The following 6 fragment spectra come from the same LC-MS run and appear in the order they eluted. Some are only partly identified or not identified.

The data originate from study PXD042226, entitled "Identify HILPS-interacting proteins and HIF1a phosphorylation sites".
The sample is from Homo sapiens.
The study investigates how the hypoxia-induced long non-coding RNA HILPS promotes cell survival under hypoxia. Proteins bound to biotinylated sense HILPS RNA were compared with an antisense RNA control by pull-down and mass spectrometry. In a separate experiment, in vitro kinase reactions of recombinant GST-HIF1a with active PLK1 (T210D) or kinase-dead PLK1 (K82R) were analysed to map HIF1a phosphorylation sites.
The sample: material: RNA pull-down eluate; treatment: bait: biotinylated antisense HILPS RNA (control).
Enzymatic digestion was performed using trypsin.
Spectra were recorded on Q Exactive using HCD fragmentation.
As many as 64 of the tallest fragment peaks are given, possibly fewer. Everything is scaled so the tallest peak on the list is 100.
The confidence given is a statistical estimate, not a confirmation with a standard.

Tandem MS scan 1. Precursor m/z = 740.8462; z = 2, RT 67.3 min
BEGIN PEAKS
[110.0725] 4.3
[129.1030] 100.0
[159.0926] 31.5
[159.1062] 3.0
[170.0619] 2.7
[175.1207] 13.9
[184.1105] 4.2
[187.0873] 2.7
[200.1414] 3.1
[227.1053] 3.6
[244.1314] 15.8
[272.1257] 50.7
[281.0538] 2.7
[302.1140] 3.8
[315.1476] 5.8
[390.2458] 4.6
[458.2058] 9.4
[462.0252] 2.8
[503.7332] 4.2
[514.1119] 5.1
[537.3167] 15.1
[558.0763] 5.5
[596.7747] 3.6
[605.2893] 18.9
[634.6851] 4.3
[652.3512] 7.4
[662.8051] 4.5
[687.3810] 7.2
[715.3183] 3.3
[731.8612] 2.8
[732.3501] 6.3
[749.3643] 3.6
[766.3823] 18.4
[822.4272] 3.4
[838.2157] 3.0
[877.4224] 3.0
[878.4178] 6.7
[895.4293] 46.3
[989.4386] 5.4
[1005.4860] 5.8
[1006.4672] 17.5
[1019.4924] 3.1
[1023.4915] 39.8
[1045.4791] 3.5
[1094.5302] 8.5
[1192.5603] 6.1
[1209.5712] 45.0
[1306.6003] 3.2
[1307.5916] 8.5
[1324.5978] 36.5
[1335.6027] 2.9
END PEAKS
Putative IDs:
1) (cam)-VDWQENDFSKR, fairly confident, 85%
Mods: carbamidomethylation on the N-terminus | Molecular formula: C64H93N19O22 | Organism: Homo sapiens | Stretches of unproven order: S9-K10
Matched peaks:
BEGIN PEAKS
[110.0725] 4.3 = none
[129.1030] 100.0 = a1
[159.0926] 31.5 = imm(W)
[159.1062] 3.0 = none
[170.0619] 2.7 = none
[175.1207] 13.9 = y1
[184.1105] 4.2 = none
[187.0873] 2.7 = none
[200.1414] 3.1 = none
[227.1053] 3.6 = none
[244.1314] 15.8 = a2
[272.1257] 50.7 = b2
[281.0538] 2.7 = none
[302.1140] 3.8 = int. DW
[315.1476] 5.8 = int. WQ
[390.2458] 4.6 = y3
[458.2058] 9.4 = b3
[462.0252] 2.8 = none
[503.7332] 4.2 = y8-NH3 2+
[514.1119] 5.1 = none
[537.3167] 15.1 = y4
[558.0763] 5.5 = none
[596.7747] 3.6 = y9-NH3 2+
[605.2893] 18.9 = y9 2+
[634.6851] 4.3 = none
[652.3512] 7.4 = y5
[662.8051] 4.5 = y10 2+
[687.3810] 7.2 = none
[715.3183] 3.3 = none
[731.8612] 2.8 = none
[732.3501] 6.3 = none
[749.3643] 3.6 = y6-NH3
[766.3823] 18.4 = y6
[822.4272] 3.4 = none
[838.2157] 3.0 = none
[877.4224] 3.0 = y7-H2O
[878.4178] 6.7 = none
[895.4293] 46.3 = y7
[989.4386] 5.4 = none
[1005.4860] 5.8 = y8-H2O
[1006.4672] 17.5 = y8-NH3
[1019.4924] 3.1 = none
[1023.4915] 39.8 = y8
[1045.4791] 3.5 = none
[1094.5302] 8.5 = none
[1192.5603] 6.1 = none
[1209.5712] 45.0 = y9
[1306.6003] 3.2 = y10-H2O
[1307.5916] 8.5 = none
[1324.5978] 36.5 = y10
[1335.6027] 2.9 = none
END PEAKS

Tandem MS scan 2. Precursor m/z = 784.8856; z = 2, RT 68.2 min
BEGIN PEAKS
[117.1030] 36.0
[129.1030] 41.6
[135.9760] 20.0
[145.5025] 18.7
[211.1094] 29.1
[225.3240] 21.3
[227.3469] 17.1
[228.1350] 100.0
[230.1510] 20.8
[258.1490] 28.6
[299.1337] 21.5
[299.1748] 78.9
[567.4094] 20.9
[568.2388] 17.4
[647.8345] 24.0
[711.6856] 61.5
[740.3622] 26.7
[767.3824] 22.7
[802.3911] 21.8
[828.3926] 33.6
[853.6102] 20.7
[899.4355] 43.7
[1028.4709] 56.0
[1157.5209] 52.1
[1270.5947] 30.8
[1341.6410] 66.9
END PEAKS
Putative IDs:
1) VQALEEANND(-h2o)LENK, doubtful, 30%
2) VQALEEANNDLE(-h2o)NK, doubtful, 5%
These differ only in where the modification sits.
Matched peaks (best match):
BEGIN PEAKS
[117.1030] 36.0 = none
[129.1030] 41.6 = y1-H2O
[135.9760] 20.0 = none
[145.5025] 18.7 = none
[211.1094] 29.1 = b2-NH3
[225.3240] 21.3 = none
[227.3469] 17.1 = none
[228.1350] 100.0 = b2
[230.1510] 20.8 = none
[258.1490] 28.6 = none
[299.1337] 21.5 = none
[299.1748] 78.9 = b3
[567.4094] 20.9 = none
[568.2388] 17.4 = none
[647.8345] 24.0 = none
[711.6856] 61.5 = none
[740.3622] 26.7 = none
[767.3824] 22.7 = none
[802.3911] 21.8 = none
[828.3926] 33.6 = y7
[853.6102] 20.7 = none
[899.4355] 43.7 = y8
[1028.4709] 56.0 = y9
[1157.5209] 52.1 = y10
[1270.5947] 30.8 = y11
[1341.6410] 66.9 = y12
END PEAKS

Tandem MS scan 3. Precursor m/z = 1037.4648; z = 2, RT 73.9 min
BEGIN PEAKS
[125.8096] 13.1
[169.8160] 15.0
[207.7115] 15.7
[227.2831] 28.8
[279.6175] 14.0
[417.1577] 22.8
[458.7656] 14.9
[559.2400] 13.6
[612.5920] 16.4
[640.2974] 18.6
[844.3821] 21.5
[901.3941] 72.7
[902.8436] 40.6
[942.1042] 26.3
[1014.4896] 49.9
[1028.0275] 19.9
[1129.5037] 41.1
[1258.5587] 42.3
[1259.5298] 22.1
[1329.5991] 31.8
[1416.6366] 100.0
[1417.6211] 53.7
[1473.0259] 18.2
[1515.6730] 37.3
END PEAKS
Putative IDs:
1) AATGEEVSAEDLGGADLH(ox)C(cam)R, doubtful, 35%
Matched peaks:
BEGIN PEAKS
[125.8096] 13.1 = none
[169.8160] 15.0 = none
[207.7115] 15.7 = none
[227.2831] 28.8 = none
[279.6175] 14.0 = none
[417.1577] 22.8 = none
[458.7656] 14.9 = none
[559.2400] 13.6 = b6
[612.5920] 16.4 = none
[640.2974] 18.6 = b7-H2O
[844.3821] 21.5 = y7
[901.3941] 72.7 = y8
[902.8436] 40.6 = none
[942.1042] 26.3 = none
[1014.4896] 49.9 = y9
[1028.0275] 19.9 = none
[1129.5037] 41.1 = y10
[1258.5587] 42.3 = y11
[1259.5298] 22.1 = none
[1329.5991] 31.8 = y12
[1416.6366] 100.0 = y13
[1417.6211] 53.7 = none
[1473.0259] 18.2 = none
[1515.6730] 37.3 = none
END PEAKS

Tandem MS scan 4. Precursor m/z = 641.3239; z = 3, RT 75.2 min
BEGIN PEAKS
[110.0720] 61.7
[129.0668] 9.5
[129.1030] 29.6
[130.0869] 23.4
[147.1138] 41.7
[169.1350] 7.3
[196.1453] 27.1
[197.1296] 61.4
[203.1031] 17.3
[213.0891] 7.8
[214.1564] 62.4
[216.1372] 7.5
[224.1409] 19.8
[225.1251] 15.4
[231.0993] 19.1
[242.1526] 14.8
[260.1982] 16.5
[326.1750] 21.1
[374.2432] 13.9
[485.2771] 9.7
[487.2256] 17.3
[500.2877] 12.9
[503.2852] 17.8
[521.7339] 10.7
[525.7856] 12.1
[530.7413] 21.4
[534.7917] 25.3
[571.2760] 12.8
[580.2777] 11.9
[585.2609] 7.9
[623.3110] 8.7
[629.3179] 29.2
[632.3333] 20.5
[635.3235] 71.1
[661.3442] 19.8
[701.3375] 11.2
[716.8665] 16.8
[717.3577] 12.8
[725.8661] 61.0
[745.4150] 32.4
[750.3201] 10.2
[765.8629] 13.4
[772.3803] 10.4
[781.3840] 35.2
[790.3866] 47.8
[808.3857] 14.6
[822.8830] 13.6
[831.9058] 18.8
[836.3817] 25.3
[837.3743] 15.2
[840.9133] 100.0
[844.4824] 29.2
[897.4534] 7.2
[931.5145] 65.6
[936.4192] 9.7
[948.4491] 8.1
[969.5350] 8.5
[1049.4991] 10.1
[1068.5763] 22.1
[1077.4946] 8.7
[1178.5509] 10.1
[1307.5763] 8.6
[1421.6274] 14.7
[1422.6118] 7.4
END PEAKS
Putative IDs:
1) QLTEED(-h2o)GVHSVIEENIK, fairly confident, 85%
Mods: dehydration on D6 | Molecular formula: C82H132N22O31 | Organism: Homo sapiens | Stretches of unproven order: D6-V8
Matched peaks:
BEGIN PEAKS
[110.0720] 61.7 = imm(H)
[129.0668] 9.5 = none
[129.1030] 29.6 = y1-H2O
[130.0869] 23.4 = y1-NH3
[147.1138] 41.7 = y1
[169.1350] 7.3 = none
[196.1453] 27.1 = none
[197.1296] 61.4 = none
[203.1031] 17.3 = int. TE-CO
[213.0891] 7.8 = int. TE-H2O
[214.1564] 62.4 = a2
[216.1372] 7.5 = none
[224.1409] 19.8 = b2-H2O
[225.1251] 15.4 = b2-NH3
[231.0993] 19.1 = int. TE
[242.1526] 14.8 = b2
[260.1982] 16.5 = y2
[326.1750] 21.1 = b3-NH3
[374.2432] 13.9 = y3
[485.2771] 9.7 = y4-H2O
[487.2256] 17.3 = b9-H2O 2+
[500.2877] 12.9 = none
[503.2852] 17.8 = y4
[521.7339] 10.7 = none
[525.7856] 12.1 = y9-H2O 2+
[530.7413] 21.4 = b10-H2O 2+
[534.7917] 25.3 = y9 2+
[571.2760] 12.8 = none
[580.2777] 11.9 = b11-H2O 2+
[585.2609] 7.9 = none
[623.3110] 8.7 = none
[629.3179] 29.2 = none
[632.3333] 20.5 = y5
[635.3235] 71.1 = parent-H2O 3+
[661.3442] 19.8 = y12 2+
[701.3375] 11.2 = b13-H2O 2+
[716.8665] 16.8 = y13-H2O 2+
[717.3577] 12.8 = y13-NH3 2+
[725.8661] 61.0 = y13 2+
[745.4150] 32.4 = y6
[750.3201] 10.2 = none
[765.8629] 13.4 = b14-H2O 2+
[772.3803] 10.4 = none
[781.3840] 35.2 = y14-H2O 2+
[790.3866] 47.8 = y14 2+
[808.3857] 14.6 = none
[822.8830] 13.6 = b15-H2O 2+
[831.9058] 18.8 = y15-H2O 2+
[836.3817] 25.3 = b8-H2O
[837.3743] 15.2 = b8-NH3
[840.9133] 100.0 = y15 2+
[844.4824] 29.2 = y7
[897.4534] 7.2 = y16 2+
[931.5145] 65.6 = y8
[936.4192] 9.7 = none
[948.4491] 8.1 = none
[969.5350] 8.5 = none
[1049.4991] 10.1 = none
[1068.5763] 22.1 = y9
[1077.4946] 8.7 = none
[1178.5509] 10.1 = none
[1307.5763] 8.6 = none
[1421.6274] 14.7 = none
[1422.6118] 7.4 = none
END PEAKS

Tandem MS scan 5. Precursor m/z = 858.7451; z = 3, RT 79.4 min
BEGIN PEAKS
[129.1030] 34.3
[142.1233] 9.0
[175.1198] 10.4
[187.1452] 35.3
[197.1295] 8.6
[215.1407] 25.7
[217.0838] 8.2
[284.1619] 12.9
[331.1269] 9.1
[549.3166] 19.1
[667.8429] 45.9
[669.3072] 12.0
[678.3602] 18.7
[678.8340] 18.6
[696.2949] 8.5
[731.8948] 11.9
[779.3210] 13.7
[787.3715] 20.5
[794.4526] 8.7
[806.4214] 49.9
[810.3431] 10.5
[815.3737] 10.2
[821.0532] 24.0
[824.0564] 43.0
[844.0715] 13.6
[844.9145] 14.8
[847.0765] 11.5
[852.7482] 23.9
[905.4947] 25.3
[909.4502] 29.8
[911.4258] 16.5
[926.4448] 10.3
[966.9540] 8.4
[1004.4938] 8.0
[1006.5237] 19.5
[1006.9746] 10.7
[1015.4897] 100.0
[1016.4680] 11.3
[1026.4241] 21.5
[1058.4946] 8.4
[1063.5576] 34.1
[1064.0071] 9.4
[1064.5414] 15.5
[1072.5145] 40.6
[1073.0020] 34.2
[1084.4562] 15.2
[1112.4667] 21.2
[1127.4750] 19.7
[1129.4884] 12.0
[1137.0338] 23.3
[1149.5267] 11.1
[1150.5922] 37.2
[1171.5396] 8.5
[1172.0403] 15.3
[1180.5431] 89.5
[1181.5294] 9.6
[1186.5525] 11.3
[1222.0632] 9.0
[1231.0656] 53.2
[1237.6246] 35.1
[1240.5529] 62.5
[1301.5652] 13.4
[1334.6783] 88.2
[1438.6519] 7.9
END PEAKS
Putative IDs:
1) ITSENPDEGFKPSSGTVQELNFR plus a sodium ion in place of a proton (+21.982 Da), site not determined, fairly confident, 90%
Matched peaks:
BEGIN PEAKS
[129.1030] 34.3 = none
[142.1233] 9.0 = none
[175.1198] 10.4 = y1
[187.1452] 35.3 = a2
[197.1295] 8.6 = b2-H2O
[215.1407] 25.7 = b2
[217.0838] 8.2 = int. SE
[284.1619] 12.9 = b3-H2O
[331.1269] 9.1 = int. SEN
[549.3166] 19.1 = y4
[667.8429] 45.9 = y12 2+
[669.3072] 12.0 = b12 2+
[678.3602] 18.7 = y5
[678.8340] 18.6 = none
[696.2949] 8.5 = none
[731.8948] 11.9 = y13 2+
[779.3210] 13.7 = b7
[787.3715] 20.5 = y21 3+
[794.4526] 8.7 = none
[806.4214] 49.9 = y6
[810.3431] 10.5 = none
[815.3737] 10.2 = none
[821.0532] 24.0 = y22 3+
[824.0564] 43.0 = none
[844.0715] 13.6 = none
[844.9145] 14.8 = none
[847.0765] 11.5 = none
[852.7482] 23.9 = parent-H2O 3+
[905.4947] 25.3 = y7
[909.4502] 29.8 = none
[911.4258] 16.5 = none
[926.4448] 10.3 = none
[966.9540] 8.4 = y17 2+
[1004.4938] 8.0 = none
[1006.5237] 19.5 = none
[1006.9746] 10.7 = y18-NH3 2+
[1015.4897] 100.0 = y18 2+
[1016.4680] 11.3 = none
[1026.4241] 21.5 = none
[1058.4946] 8.4 = none
[1063.5576] 34.1 = y9
[1064.0071] 9.4 = y19-NH3 2+
[1064.5414] 15.5 = none
[1072.5145] 40.6 = y19 2+
[1073.0020] 34.2 = none
[1084.4562] 15.2 = a10
[1112.4667] 21.2 = b10
[1127.4750] 19.7 = none
[1129.4884] 12.0 = none
[1137.0338] 23.3 = y20 2+
[1149.5267] 11.1 = none
[1150.5922] 37.2 = y10
[1171.5396] 8.5 = y21-H2O 2+
[1172.0403] 15.3 = y21-NH3 2+
[1180.5431] 89.5 = y21 2+
[1181.5294] 9.6 = none
[1186.5525] 11.3 = none
[1222.0632] 9.0 = y22-H2O 2+
[1231.0656] 53.2 = y22 2+
[1237.6246] 35.1 = y11
[1240.5529] 62.5 = b11
[1301.5652] 13.4 = none
[1334.6783] 88.2 = y12
[1438.6519] 7.9 = none
END PEAKS

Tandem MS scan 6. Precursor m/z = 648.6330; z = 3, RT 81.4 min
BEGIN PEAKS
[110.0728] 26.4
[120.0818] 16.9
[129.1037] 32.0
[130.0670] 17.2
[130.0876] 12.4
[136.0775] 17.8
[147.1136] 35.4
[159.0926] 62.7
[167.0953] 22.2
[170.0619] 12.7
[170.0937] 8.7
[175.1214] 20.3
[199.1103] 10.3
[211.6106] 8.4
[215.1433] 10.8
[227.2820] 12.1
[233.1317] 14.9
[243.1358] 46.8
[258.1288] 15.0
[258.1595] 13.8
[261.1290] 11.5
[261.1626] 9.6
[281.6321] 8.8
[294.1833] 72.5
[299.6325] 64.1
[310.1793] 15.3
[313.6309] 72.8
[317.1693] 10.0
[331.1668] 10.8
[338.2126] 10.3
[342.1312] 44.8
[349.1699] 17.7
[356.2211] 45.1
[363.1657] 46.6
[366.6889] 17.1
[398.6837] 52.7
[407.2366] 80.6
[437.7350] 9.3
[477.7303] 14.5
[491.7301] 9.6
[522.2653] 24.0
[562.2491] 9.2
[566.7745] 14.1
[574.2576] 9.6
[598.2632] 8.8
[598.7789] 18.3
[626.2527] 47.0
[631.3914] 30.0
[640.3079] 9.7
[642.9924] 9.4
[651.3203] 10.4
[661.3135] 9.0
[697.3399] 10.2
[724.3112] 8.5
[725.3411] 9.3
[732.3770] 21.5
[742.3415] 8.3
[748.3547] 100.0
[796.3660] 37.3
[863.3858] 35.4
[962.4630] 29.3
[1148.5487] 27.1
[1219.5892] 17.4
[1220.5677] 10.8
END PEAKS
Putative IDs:
1) H(cam)M(ox)FHVAWVDPEDPYK, doubtful, 35%
2) (cam)-HM(ox)FHVAWVDPEDPYK, doubtful, 30%
These differ only in where the modification sits.
Matched peaks (best match):
BEGIN PEAKS
[110.0728] 26.4 = imm(H)
[120.0818] 16.9 = imm(F)
[129.1037] 32.0 = y1-H2O
[130.0670] 17.2 = none
[130.0876] 12.4 = y1-NH3
[136.0775] 17.8 = imm(Y)
[147.1136] 35.4 = y1
[159.0926] 62.7 = imm(W)
[167.0953] 22.2 = a1
[170.0619] 12.7 = none
[170.0937] 8.7 = none
[175.1214] 20.3 = none
[199.1103] 10.3 = none
[211.6106] 8.4 = none
[215.1433] 10.8 = none
[227.2820] 12.1 = none
[233.1317] 14.9 = none
[243.1358] 46.8 = none
[258.1288] 15.0 = int. AW
[258.1595] 13.8 = none
[261.1290] 11.5 = none
[261.1626] 9.6 = none
[281.6321] 8.8 = none
[294.1833] 72.5 = none
[299.6325] 64.1 = none
[310.1793] 15.3 = y2
[313.6309] 72.8 = b4 2+
[317.1693] 10.0 = none
[331.1668] 10.8 = none
[338.2126] 10.3 = none
[342.1312] 44.8 = b2
[349.1699] 17.7 = none
[356.2211] 45.1 = none
[363.1657] 46.6 = b5 2+
[366.6889] 17.1 = none
[398.6837] 52.7 = b6 2+
[407.2366] 80.6 = y3
[437.7350] 9.3 = none
[477.7303] 14.5 = none
[491.7301] 9.6 = b7 2+
[522.2653] 24.0 = y4
[562.2491] 9.2 = none
[566.7745] 14.1 = none
[574.2576] 9.6 = none
[598.2632] 8.8 = a4
[598.7789] 18.3 = b9 2+
[626.2527] 47.0 = b4
[631.3914] 30.0 = none
[640.3079] 9.7 = none
[642.9924] 9.4 = none
[651.3203] 10.4 = y11-NH3 2+
[661.3135] 9.0 = none
[697.3399] 10.2 = none
[724.3112] 8.5 = none
[725.3411] 9.3 = none
[732.3770] 21.5 = none
[742.3415] 8.3 = none
[748.3547] 100.0 = y6
[796.3660] 37.3 = b6
[863.3858] 35.4 = y7
[962.4630] 29.3 = y8
[1148.5487] 27.1 = y9
[1219.5892] 17.4 = y10
[1220.5677] 10.8 = none
END PEAKS